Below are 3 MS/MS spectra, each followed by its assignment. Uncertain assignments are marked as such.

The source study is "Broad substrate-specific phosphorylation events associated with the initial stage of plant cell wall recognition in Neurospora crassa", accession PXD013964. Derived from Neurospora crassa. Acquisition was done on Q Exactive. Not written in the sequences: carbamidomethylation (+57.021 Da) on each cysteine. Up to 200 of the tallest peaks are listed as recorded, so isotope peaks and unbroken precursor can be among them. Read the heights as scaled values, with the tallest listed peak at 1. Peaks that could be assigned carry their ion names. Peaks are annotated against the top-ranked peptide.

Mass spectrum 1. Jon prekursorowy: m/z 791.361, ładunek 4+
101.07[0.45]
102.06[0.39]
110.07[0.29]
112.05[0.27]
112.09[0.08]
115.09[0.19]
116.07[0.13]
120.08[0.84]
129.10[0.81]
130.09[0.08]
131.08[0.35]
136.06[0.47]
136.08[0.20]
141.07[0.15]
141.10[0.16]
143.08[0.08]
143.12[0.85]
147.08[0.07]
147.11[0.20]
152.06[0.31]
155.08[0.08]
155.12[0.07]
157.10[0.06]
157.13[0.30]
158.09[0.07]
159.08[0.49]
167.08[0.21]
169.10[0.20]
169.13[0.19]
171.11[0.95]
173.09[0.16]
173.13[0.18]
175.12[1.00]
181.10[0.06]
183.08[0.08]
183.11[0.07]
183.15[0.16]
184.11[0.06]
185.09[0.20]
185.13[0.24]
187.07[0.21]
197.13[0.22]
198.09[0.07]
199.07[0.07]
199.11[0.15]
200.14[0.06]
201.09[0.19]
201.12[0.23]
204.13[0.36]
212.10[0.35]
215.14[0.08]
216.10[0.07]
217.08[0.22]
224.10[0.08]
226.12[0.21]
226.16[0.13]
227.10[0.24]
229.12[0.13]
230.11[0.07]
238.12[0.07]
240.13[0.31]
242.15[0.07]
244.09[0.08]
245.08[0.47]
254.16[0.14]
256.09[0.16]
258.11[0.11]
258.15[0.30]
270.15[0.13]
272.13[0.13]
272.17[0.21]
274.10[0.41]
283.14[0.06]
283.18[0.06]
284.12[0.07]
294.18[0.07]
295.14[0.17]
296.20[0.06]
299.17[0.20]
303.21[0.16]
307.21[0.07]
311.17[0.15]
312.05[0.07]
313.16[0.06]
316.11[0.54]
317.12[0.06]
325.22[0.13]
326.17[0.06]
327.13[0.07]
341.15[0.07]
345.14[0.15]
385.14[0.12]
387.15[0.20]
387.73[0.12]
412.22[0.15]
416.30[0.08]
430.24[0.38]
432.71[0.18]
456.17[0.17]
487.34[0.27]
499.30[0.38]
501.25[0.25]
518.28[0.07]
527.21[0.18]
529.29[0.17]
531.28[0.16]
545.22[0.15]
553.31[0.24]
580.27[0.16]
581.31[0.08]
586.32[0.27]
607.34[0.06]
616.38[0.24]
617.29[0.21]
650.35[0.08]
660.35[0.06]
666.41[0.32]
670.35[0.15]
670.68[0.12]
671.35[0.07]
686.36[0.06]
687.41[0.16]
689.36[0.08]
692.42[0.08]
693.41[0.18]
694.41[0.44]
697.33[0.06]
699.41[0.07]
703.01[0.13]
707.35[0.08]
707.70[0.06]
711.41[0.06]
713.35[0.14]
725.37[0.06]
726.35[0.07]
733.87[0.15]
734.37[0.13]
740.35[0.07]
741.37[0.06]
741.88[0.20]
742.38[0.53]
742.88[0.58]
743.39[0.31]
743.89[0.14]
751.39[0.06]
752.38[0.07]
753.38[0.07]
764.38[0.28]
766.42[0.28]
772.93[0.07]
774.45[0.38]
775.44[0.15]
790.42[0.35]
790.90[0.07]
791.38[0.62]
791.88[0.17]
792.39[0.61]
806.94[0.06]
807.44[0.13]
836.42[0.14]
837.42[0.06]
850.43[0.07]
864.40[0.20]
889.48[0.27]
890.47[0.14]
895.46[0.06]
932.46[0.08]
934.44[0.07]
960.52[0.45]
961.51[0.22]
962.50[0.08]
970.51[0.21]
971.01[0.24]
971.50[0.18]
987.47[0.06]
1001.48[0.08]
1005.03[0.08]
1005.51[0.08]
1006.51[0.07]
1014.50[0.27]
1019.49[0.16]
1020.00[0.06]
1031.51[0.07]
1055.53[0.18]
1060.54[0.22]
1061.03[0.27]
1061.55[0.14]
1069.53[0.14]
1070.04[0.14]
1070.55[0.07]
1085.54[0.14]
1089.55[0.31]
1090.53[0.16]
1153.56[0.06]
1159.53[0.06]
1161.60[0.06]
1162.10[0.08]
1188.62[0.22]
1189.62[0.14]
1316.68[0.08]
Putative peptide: not identified
Observed mass: 3161.415 Da

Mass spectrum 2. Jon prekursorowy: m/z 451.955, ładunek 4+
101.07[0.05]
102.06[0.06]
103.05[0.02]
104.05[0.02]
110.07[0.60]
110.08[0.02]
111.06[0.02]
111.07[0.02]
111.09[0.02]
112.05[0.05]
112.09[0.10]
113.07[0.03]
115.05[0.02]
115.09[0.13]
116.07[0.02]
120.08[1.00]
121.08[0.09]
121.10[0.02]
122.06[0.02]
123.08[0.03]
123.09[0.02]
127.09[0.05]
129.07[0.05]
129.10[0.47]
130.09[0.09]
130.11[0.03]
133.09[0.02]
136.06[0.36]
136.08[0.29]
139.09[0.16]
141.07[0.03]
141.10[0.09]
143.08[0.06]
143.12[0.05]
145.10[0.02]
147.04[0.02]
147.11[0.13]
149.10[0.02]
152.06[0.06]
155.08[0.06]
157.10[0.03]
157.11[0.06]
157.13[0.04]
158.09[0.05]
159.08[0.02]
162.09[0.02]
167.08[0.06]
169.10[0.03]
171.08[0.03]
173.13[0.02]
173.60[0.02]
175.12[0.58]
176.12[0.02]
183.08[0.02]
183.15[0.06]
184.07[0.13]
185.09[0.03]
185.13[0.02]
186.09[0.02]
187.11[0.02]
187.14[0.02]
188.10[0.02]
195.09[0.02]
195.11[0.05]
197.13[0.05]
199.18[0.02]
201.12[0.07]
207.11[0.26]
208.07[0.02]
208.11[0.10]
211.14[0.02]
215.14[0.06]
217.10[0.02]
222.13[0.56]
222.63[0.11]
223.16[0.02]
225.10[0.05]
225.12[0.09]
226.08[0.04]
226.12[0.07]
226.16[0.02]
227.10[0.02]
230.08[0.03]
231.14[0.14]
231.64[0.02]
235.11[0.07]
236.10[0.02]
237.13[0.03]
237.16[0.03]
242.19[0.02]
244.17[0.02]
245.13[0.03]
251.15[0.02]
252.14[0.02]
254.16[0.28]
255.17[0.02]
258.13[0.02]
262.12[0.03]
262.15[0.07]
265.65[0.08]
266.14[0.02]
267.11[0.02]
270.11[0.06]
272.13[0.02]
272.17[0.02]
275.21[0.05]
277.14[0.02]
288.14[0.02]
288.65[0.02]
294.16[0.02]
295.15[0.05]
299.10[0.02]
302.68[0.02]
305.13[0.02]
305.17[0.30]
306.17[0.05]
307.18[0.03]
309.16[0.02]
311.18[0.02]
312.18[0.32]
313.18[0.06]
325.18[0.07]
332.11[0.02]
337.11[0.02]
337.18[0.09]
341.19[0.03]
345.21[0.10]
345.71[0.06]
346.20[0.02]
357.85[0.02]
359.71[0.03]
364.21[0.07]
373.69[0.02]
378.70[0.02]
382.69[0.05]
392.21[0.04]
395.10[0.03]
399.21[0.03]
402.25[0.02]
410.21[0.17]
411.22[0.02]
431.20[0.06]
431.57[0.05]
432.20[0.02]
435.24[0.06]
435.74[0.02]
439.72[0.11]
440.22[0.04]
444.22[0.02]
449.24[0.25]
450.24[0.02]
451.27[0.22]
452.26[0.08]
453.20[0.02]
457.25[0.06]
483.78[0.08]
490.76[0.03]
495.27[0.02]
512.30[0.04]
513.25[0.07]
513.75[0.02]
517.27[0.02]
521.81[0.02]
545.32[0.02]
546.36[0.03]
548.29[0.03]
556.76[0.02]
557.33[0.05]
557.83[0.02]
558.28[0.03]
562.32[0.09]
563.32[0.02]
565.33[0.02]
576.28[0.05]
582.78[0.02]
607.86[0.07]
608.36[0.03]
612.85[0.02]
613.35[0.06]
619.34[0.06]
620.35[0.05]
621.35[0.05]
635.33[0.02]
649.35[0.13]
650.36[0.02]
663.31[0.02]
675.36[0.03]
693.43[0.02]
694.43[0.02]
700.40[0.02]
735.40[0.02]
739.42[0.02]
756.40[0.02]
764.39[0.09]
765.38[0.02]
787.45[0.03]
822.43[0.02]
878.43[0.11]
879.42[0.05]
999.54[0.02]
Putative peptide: no peptide assigned
Observed mass: 1803.791 Da

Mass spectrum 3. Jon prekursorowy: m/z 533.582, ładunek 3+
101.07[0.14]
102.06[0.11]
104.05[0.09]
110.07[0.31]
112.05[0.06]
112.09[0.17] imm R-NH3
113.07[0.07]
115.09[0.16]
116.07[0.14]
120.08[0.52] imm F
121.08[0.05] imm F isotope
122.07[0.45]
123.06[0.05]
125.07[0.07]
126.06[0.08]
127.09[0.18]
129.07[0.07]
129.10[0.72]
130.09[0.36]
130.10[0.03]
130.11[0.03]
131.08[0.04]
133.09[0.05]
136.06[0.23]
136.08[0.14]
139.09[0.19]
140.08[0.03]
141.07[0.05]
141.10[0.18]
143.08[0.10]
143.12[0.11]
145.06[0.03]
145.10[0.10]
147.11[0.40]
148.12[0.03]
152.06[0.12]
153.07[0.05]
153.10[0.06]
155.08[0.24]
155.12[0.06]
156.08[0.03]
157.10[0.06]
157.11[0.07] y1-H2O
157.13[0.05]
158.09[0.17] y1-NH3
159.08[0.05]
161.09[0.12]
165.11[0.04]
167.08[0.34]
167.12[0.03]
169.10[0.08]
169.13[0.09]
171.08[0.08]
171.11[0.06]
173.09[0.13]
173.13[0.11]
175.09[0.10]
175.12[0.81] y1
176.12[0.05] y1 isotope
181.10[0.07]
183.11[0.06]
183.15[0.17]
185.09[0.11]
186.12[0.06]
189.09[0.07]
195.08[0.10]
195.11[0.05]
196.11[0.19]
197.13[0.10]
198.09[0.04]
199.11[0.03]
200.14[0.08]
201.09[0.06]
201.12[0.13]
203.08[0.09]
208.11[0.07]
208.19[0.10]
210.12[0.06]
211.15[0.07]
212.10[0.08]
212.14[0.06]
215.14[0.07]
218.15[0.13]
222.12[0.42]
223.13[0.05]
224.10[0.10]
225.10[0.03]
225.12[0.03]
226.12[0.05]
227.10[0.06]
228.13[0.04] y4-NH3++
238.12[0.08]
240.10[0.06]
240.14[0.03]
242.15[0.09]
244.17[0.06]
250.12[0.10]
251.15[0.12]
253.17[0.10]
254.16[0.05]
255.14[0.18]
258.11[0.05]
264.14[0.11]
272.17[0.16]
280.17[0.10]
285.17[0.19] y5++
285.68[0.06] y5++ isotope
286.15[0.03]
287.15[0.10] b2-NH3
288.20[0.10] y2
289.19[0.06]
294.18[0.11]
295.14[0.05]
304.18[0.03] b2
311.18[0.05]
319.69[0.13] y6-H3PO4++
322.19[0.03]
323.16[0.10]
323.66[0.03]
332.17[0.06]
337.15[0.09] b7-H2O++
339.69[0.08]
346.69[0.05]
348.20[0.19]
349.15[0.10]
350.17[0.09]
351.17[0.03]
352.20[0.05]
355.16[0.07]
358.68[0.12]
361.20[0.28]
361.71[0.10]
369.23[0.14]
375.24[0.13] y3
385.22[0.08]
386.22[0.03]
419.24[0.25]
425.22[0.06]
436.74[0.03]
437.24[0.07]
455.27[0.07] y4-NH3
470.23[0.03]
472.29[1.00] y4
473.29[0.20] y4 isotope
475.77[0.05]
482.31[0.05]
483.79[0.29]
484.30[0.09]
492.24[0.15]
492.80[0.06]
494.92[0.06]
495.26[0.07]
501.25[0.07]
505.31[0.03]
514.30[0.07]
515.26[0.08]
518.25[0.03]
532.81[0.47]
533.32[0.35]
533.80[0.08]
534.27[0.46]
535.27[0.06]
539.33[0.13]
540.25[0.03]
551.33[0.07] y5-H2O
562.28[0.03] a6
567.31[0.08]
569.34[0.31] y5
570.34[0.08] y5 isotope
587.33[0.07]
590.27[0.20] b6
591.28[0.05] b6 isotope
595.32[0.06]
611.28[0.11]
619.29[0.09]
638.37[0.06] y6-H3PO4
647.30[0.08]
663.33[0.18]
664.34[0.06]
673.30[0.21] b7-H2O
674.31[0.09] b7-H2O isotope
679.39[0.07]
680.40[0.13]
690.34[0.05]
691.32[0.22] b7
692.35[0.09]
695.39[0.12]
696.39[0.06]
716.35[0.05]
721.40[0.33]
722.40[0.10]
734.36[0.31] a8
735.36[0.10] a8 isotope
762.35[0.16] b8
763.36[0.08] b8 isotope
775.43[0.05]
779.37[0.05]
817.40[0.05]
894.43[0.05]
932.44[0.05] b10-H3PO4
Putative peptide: FRDGGGTATS(+79.97)PPSIR (very likely) / FRDGGGTAT(+79.97)SPPSIR (long shot)
Observed mass: 1597.724 Da
Residues whose order the peaks leave open: F1-R2, D3-G6, T9-S10